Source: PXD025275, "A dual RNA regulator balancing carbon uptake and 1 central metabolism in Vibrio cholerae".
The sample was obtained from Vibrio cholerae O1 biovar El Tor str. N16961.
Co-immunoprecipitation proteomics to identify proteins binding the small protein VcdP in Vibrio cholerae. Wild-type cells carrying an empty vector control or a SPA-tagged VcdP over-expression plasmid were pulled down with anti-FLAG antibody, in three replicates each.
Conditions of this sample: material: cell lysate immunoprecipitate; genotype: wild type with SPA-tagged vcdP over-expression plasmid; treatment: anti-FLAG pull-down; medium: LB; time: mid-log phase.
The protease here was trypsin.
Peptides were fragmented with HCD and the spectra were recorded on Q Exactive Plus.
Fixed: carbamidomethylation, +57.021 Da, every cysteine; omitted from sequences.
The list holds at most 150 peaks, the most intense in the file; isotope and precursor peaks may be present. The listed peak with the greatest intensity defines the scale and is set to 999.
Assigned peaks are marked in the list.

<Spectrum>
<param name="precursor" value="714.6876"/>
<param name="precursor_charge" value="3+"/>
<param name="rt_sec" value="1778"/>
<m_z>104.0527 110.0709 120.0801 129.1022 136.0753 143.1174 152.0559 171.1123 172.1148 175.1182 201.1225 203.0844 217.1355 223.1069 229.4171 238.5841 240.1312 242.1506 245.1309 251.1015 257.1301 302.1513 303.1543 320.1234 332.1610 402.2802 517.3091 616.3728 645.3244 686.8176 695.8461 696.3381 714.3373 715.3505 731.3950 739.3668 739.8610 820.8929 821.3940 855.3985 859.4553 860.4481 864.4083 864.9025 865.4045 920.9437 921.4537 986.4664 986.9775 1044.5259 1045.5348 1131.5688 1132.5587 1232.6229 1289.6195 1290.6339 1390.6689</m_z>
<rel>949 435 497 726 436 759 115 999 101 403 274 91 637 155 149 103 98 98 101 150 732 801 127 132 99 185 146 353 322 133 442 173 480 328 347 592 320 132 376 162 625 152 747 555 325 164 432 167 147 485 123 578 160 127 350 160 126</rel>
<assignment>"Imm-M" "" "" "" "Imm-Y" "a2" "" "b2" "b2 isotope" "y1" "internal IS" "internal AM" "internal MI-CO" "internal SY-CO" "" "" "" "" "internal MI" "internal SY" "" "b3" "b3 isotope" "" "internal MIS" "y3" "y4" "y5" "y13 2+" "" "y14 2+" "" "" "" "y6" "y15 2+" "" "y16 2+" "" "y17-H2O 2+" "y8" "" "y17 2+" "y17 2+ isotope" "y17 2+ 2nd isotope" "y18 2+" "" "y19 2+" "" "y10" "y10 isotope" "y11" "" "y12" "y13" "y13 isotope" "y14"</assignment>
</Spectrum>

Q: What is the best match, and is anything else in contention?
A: VAMISYSTGTSGQGADVDKVR
Match confidence: 0.99